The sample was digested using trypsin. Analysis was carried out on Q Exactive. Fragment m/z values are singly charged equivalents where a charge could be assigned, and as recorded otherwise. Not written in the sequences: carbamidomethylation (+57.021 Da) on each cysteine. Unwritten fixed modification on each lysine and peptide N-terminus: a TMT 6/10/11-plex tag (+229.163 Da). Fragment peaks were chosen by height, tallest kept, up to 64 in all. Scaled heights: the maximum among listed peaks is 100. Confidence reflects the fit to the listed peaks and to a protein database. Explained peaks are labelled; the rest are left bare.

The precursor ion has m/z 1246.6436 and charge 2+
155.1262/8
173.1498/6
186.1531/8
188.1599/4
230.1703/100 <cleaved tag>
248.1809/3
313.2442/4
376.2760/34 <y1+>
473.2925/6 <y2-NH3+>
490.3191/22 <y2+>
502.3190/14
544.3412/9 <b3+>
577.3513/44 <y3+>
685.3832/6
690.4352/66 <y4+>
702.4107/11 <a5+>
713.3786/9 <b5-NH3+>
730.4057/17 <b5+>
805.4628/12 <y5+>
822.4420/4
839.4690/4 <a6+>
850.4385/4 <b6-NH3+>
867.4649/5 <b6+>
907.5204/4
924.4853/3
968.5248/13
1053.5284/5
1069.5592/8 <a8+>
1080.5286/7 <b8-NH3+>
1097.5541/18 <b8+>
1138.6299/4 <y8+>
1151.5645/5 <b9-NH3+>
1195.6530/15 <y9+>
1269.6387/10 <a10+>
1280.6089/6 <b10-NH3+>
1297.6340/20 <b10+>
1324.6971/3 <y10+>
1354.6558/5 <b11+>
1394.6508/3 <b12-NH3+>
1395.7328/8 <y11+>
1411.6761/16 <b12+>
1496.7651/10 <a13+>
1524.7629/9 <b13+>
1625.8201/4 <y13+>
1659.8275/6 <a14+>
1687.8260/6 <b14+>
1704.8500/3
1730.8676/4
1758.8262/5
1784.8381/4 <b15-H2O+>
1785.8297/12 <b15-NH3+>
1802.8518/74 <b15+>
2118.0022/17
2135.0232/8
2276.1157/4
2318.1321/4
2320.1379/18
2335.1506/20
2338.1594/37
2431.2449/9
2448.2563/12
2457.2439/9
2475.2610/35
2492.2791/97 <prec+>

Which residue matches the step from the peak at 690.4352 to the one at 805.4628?
A difference of 115.0276 is observed; it matches aspartate (D), residue mass 115.0269.

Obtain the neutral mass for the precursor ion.
The neutral mass is 2491.273 Da, from (m/z − 1.00728) × 2.

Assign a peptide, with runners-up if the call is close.
GTRGEHTEAEGGIYDISNK
Chance of being right: 99%
Competing matches: none close

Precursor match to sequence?
Using the theoretical m/z of 1246.6427, one obtains an error of +0.7 ppm.